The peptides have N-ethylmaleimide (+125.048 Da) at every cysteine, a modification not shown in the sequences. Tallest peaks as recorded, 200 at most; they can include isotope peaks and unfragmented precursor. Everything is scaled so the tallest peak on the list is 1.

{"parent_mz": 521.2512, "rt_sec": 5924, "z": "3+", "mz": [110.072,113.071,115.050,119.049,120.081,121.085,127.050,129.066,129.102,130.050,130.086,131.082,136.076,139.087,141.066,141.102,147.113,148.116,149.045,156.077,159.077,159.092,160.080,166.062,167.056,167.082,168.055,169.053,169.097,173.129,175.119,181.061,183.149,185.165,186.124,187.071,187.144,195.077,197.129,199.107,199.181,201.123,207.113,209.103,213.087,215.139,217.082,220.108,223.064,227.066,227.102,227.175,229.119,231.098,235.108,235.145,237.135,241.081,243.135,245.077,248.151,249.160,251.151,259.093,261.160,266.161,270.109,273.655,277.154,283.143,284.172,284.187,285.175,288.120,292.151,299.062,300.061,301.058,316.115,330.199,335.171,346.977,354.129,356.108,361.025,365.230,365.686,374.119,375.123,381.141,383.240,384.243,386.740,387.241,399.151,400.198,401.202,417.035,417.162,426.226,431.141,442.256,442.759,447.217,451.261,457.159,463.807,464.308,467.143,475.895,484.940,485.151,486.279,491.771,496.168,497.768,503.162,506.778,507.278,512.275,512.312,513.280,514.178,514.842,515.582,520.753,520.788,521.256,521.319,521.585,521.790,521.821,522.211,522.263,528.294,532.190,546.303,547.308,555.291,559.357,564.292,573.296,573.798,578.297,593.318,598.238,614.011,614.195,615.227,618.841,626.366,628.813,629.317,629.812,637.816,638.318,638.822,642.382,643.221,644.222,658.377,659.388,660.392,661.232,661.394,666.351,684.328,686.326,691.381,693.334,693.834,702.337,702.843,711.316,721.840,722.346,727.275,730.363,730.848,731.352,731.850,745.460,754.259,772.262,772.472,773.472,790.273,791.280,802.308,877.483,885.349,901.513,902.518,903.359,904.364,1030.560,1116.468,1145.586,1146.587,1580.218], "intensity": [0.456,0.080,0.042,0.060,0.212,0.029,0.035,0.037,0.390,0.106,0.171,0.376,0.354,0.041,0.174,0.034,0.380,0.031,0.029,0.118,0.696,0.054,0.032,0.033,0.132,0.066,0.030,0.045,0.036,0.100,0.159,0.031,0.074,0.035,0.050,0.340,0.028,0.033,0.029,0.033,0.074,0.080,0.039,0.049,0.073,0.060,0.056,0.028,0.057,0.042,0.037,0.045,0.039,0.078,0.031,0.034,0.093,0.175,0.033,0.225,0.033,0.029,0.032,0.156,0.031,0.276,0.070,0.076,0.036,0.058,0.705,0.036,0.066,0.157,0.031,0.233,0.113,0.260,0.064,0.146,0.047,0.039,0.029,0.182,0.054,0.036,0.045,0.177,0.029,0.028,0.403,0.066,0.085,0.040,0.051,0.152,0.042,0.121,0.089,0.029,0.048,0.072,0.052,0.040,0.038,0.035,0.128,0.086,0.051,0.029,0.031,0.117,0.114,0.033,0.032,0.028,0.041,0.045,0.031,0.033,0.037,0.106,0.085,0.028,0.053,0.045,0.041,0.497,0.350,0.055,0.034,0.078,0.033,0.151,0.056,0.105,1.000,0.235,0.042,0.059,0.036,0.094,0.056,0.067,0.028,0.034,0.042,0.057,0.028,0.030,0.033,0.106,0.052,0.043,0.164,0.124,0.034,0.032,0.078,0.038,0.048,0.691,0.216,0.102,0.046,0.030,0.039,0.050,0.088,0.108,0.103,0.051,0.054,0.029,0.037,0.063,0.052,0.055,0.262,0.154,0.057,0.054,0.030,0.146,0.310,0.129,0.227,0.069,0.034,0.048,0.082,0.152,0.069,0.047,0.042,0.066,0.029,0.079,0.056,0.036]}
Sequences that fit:
1. TGEEDEELLYVHK: secure
Chemical formula: C68H104N16O26
Monoisotopic mass: 1560.7308 Da
Precursor error: +0.6 ppm
Bond coverage: 12 of 12
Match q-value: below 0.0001
From protein: E3 SUMO-protein ligase RanBP2 (Nup358, A0A0B4K7J2)
Organism: Drosophila melanogaster
Neutral mass: 1560.732 Da
Stretches of unproven order: none
Peak identities:
| m/z | ion |
|---|---|
| 147.113 | y1 |
| 284.172 | y2 |
| 383.240 | y3 |
| 546.303 | y4 |
| 273.655 | y4^2+ |
| 659.388 | y5 |
| 330.199 | y5^2+ |
| 772.472 | y6 |
| 386.740 | y6^2+ |
| 901.513 | y7 |
| 451.261 | y7^2+ |
| 1030.560 | y8 |
| 1145.586 | y9 |
| 573.296 | y9^2+ |
| 637.816 | y10^2+ |
| 702.337 | y11^2+ |
| 730.848 | y12^2+ |
| 159.077 | b2 |
| 288.120 | b3 |
| 417.162 | b4 |
| 532.190 | b5 |
| 661.232 | b6 |
| 790.273 | b7 |
| 903.359 | b8 |
| 129.102 | y1-H2O |
| 130.086 | y1-NH3 |
| 266.161 | y2-H2O |
| 365.230 | y3-H2O |
| 528.294 | y4-H2O |
| 442.256 | y7-H2O^2+ |
| 506.778 | y8-H2O^2+ |
| 564.292 | y9-H2O^2+ |
| 628.813 | y10-H2O^2+ |
| 693.334 | y11-H2O^2+ |
| 721.840 | y12-H2O^2+ |
| 141.066 | b2-H2O |
| 270.109 | b3-H2O |
| 399.151 | b4-H2O |
| 514.178 | b5-H2O |
| 643.221 | b6-H2O |
| 772.262 | b7-H2O |
| 885.349 | b8-H2O |
| 131.082 | a2 |
| 187.071 | internal-GE |
| 199.181 | internal-LL-CO |
| 215.139 | internal-EL-CO |
| 217.082 | internal-ED-CO |
| 227.066 | internal-ED-H2O |
| 227.175 | internal-LL |
| 231.098 | internal-EE-CO |
| 237.135 | internal-VH |
| 241.081 | internal-EE-H2O |
| 243.135 | internal-EL |
| 245.077 | internal-ED |
| 249.160 | internal-LY-CO |
| 259.093 | internal-EE |
| 277.154 | internal-LY |
| 316.115 | internal-GEE |
| 356.108 | internal-EED-H2O |
| 374.119 | internal-EED |
| 400.198 | internal-YVH |
| 431.141 | internal-GEED |
| 503.162 | internal-EEDE |
| 513.280 | internal-LYVH |
| 110.072 | H immonium |
| 136.076 | Y immonium |
| 148.116 | y1 M+1 |
| 160.080 | b2 M+1 |
| 285.175 | y2 M+1 |
| 375.123 | internal-EED M+1 |
| 384.243 | y3 M+1 |
| 387.241 | y6^2+ M+1 |
| 401.202 | internal-YVH M+1 |
| 442.759 | y7-H2O^2+ M+1 |
| 507.278 | y8-H2O^2+ M+1 |
| 547.308 | y4 M+1 |
| 573.798 | y9^2+ M+1 |
| 629.317 | y10-H2O^2+ M+1 |
| 638.318 | y10^2+ M+1 |
| 638.822 | y10^2+ M+2 |
| 644.222 | b6-H2O M+1 |
| 660.392 | y5 M+1 |
| 661.394 | y5 M+2 |
| 693.834 | y11-H2O^2+ M+1 |
| 702.843 | y11^2+ M+1 |
| 722.346 | y12-H2O^2+ M+1 |
| 731.352 | y12^2+ M+1 |
| 731.850 | y12^2+ M+2 |
| 773.472 | y6 M+1 |
| 791.280 | b7 M+1 |
| 902.518 | y7 M+1 |
| 904.364 | b8 M+1 |
| 1146.587 | y9 M+1 |

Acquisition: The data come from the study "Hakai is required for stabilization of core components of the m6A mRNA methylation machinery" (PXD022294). Sample: Drosophila melanogaster. Experimental condition: strain: S2R+; material: cells; genotype: control knockdown (lacZ dsRNA). Digest: trypsin. The mass spectrometer used was Q Exactive Plus, with HCD as the fragmentation method.